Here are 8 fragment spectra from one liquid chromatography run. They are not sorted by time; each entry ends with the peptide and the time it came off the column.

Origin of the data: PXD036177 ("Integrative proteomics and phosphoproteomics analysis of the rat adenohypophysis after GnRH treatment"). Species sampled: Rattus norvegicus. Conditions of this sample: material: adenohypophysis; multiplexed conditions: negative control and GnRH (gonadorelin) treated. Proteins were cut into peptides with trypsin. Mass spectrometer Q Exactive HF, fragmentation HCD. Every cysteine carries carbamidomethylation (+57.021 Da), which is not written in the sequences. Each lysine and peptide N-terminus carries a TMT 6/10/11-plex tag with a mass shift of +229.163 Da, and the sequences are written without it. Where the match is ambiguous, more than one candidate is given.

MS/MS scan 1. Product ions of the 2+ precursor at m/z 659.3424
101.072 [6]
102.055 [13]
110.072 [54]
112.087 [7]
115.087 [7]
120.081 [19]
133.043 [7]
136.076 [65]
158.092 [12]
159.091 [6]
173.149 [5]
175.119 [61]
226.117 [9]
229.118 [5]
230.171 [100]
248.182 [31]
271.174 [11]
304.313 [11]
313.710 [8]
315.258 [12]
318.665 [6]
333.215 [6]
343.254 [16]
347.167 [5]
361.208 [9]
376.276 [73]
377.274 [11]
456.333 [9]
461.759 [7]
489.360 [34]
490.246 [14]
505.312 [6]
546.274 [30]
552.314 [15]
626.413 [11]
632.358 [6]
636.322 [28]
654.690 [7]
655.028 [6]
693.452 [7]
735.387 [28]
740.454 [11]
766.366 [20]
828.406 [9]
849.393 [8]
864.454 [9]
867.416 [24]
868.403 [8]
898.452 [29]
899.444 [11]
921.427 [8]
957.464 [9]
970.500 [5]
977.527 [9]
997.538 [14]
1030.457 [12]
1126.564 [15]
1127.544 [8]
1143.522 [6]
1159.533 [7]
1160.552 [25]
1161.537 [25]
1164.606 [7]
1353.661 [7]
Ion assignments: 175.119 y1, 552.314 y4, 957.464 y7, 361.208 b1, 490.246 b2, 766.366 b4, 867.416 b5, 1030.457 b6, 158.092 y1-NH3, 271.174 y2-NH3, 849.393 b5-H2O, 333.215 a1, 102.055 Imm-E, 112.087 Imm-R-NH3, 120.081 Imm-F, 136.076 Imm-Y, 230.171 whole tag
Candidate: MEFETYLR
Match confidence: 99%
Other possibilities: nothing close
Recorded at 44.5 min

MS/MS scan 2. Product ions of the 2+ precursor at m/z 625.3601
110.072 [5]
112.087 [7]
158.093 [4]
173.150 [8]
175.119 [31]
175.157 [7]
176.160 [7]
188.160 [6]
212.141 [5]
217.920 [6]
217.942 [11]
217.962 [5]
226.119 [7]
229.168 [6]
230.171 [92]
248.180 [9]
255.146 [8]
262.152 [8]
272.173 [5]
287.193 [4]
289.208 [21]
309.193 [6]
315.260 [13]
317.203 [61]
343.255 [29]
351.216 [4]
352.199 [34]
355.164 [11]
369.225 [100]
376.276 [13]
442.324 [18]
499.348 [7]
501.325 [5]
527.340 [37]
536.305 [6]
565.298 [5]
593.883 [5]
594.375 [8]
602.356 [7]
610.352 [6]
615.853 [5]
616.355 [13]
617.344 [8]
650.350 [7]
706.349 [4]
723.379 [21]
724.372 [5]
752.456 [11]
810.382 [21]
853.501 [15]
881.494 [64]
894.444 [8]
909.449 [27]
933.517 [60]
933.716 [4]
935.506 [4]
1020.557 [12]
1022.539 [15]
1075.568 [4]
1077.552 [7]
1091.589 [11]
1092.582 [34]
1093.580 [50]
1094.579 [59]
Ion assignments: 175.119 y1, 272.173 y2, 369.225 y3, 723.379 y6, 933.517 y8, 317.203 b1, 527.340 b3, 752.456 b5, 881.494 b6, 158.093 y1-NH3, 255.146 y2-NH3, 351.216 y3-H2O, 352.199 y3-NH3, 706.349 y6-NH3, 289.208 a1, 499.348 a3, 853.501 a6, 616.355 prec-H2O++, 226.119 internal PQ, 355.164 internal PQE, 565.298 internal PLPQE, 112.087 Imm-R-NH3, 230.171 whole tag
Candidate: SPLPQEPPR
Match confidence: 99%
Other possibilities: nothing close
Recorded at 23.4 min

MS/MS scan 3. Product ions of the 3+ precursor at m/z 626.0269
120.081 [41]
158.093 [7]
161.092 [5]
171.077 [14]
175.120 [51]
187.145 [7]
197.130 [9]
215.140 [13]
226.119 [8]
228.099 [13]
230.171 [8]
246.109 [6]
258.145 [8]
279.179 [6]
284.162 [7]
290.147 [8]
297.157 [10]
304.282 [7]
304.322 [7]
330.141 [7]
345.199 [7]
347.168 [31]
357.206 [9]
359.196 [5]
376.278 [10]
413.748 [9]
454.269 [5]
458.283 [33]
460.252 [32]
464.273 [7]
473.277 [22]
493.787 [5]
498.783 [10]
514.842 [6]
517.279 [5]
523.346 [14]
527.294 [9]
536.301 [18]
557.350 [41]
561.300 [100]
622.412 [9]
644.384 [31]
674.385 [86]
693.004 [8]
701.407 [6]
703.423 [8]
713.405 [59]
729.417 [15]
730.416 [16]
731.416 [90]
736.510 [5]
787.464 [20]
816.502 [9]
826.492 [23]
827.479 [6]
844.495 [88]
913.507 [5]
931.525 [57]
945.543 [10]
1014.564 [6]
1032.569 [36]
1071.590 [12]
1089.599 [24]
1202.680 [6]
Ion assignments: 175.120 y1, 290.147 y2, 347.168 y3, 460.252 y4, 561.300 y5, 674.385 y6, 787.464 y7, 931.525 y9, 345.199 b1, 458.283 b2, 557.350 b3, 644.384 b4, 731.416 b5, 844.495 b6, 945.543 b7, 1032.569 b8, 1089.599 b9, 1202.680 b10, 158.093 y1-NH3, 330.141 y3-NH3, 413.748 y8-H2O++, 913.507 y9-H2O, 713.405 b5-H2O, 826.492 b6-H2O, 1014.564 b8-H2O, 1071.590 b9-H2O, 703.423 a5, 816.502 a6, 187.145 internal LT-CO, 197.130 internal LT-H2O, 215.140 internal LT, 228.099 internal TSG-H2O, 246.109 internal TSG, 258.145 internal SGL, 359.196 internal LTSG, 230.171 whole tag
Candidate: DLVSSLTSGLLTIGDR
Match confidence: 99%
Other possibilities: nothing close
Recorded at 54.6 min

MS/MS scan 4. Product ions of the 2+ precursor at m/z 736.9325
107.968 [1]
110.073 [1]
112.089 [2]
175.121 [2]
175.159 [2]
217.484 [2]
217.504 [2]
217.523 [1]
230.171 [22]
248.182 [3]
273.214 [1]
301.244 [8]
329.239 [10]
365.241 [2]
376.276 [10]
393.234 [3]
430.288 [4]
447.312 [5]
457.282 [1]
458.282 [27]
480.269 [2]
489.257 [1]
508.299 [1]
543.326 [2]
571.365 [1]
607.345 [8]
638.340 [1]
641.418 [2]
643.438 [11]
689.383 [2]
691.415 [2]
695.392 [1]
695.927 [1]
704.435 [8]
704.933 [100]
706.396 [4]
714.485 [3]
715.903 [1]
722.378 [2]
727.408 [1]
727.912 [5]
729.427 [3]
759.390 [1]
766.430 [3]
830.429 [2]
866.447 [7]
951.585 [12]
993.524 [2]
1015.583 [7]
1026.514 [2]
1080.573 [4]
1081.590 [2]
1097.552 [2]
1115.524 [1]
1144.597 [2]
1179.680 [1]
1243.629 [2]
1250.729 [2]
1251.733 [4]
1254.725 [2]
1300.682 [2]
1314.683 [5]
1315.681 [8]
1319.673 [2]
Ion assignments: 376.276 y1, 447.312 y2, 643.438 y4, 1015.583 y8, 508.299 y8++, 329.239 b1, 458.282 b2, 759.390 b5, 830.429 b6, 951.585 y8-CH4SO, 695.392 b5-CH4SO, 766.430 b6-CH4SO, 301.244 a1, 430.288 a2, 704.933 prec-CH4SO++, 230.171 whole tag
Candidate: VEPGM[+15.9949]APVAK
Match confidence: 99%
Other possibilities: nothing close
Likely co-fragmented peptide: YSGTLDCAK (2+, m/z 736.89): 480.269 b2, 607.345 y3, 638.340 b4, 866.447 b6, 993.524 y7
Recorded at 26.7 min

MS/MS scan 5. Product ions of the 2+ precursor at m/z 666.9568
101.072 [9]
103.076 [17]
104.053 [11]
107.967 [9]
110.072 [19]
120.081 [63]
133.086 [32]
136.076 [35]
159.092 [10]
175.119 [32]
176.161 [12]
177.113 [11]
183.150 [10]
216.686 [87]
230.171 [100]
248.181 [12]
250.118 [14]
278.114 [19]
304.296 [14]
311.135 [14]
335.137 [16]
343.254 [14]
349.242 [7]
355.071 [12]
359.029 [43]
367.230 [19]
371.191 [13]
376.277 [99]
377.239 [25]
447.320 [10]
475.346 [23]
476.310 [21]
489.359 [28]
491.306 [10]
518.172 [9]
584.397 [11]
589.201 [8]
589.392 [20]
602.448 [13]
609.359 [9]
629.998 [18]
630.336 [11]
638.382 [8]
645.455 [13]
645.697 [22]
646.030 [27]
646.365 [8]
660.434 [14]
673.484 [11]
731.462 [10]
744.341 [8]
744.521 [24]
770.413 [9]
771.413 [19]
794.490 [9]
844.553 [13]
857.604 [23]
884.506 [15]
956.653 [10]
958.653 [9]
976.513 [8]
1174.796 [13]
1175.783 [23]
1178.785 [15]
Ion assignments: 376.277 y1, 489.359 y2, 602.448 y3, 673.484 y4, 744.521 y5, 857.604 y6, 377.239 b1, 476.310 b2, 589.392 b3, 660.434 b4, 731.462 b5, 844.553 b6, 349.242 a1, 120.081 Imm-F, 230.171 whole tag
Candidate: FVLAALLK
Match confidence: 99%
Other possibilities: nothing close
Recorded at 54.8 min

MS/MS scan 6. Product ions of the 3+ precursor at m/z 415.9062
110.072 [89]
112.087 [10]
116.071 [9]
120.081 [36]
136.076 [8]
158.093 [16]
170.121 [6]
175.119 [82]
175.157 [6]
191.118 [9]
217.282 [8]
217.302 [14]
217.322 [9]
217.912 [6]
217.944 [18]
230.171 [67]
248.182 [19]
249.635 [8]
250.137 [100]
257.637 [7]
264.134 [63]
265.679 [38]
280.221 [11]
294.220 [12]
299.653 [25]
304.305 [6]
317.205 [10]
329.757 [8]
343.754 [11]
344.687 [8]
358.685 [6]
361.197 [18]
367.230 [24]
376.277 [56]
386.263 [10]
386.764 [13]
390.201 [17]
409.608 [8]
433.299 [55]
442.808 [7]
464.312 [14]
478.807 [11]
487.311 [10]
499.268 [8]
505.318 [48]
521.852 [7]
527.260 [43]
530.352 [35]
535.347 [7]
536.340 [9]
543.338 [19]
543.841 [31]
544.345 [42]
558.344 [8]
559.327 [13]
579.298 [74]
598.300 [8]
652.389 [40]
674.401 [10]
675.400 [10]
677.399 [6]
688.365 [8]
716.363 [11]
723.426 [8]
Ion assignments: 376.277 y1, 433.299 y2, 530.352 y3, 265.679 y3++, 317.205 b1, 579.298 b3, 716.363 b4, 358.685 b4++, 688.365 a4, 110.072 Imm-H, 120.081 Imm-F, 230.171 whole tag
Candidate: SFDHPGK
Match confidence: 90%
Other possibilities: nothing close
Recorded at 17.5 min

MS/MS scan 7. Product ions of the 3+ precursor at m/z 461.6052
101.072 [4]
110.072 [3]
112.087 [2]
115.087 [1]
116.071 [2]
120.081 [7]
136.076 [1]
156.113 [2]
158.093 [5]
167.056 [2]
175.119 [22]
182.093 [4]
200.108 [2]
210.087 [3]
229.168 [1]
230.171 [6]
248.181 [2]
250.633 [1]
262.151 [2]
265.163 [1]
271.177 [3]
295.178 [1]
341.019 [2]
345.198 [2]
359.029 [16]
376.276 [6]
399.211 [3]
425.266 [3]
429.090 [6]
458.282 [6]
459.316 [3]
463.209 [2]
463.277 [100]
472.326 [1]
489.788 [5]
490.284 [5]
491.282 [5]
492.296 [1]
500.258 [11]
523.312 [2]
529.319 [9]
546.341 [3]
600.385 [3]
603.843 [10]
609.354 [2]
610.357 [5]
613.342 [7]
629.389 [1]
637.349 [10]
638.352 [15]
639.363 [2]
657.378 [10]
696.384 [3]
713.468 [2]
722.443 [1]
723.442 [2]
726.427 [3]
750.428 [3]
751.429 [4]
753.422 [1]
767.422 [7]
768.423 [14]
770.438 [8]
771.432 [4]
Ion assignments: 175.119 y1, 262.151 y2, 399.211 y3, 200.108 y3++, 500.258 y4, 250.633 y4++, 613.342 y5, 726.427 y6, 345.198 b1, 458.282 b2, 529.319 b3, 657.378 b4, 158.093 y1-NH3, 639.363 b4-H2O, 101.072 Imm-Q, 110.072 Imm-H, 112.087 Imm-R-NH3, 230.171 whole tag
Candidate: DIAQLLTHSR
Match confidence: 99%
Other possibilities: nothing close
Recorded at 39.9 min

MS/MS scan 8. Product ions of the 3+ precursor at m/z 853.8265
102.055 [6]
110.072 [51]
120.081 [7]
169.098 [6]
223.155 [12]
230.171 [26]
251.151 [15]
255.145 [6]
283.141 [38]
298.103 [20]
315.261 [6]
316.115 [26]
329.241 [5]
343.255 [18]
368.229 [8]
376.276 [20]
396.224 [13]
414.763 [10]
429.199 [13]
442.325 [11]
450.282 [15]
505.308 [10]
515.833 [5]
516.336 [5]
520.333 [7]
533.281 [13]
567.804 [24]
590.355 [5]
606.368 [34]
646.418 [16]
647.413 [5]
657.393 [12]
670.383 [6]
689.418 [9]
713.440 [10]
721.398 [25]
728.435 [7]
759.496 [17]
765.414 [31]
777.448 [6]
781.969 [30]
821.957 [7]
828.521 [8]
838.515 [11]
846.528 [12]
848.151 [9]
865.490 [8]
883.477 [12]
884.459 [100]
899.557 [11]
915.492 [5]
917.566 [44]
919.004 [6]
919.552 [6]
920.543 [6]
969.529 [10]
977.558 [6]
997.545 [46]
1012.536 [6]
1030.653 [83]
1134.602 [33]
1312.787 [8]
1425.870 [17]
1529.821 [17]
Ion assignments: 376.276 y1, 606.368 y3, 721.398 y4, 884.459 y5, 997.545 y6, 1134.602 y7, 567.804 y7++, 1529.821 y11, 765.414 y11++, 821.957 y12++, 343.255 b1, 442.325 b2, 646.418 b4, 759.496 b5, 846.528 b6, 917.566 b7, 1030.653 b8, 1312.787 b11, 1425.870 b12, 781.969 b13++, 838.515 b14++, 977.558 b16++, 828.521 b6-H2O, 899.557 b7-H2O, 315.261 a1, 848.151 prec-NH3+++, 169.098 internal PA, 223.155 internal IH-CO, 251.151 internal IH, 283.141 internal PAN, 396.224 internal IPAN, 533.281 internal PANIH, 102.055 Imm-E, 110.072 Imm-H, 120.081 Imm-F, 230.171 whole tag
Candidate: LVGFISAIPANIHIYDTEK
Match confidence: 99%
Other possibilities: nothing close
Recorded at 51.7 min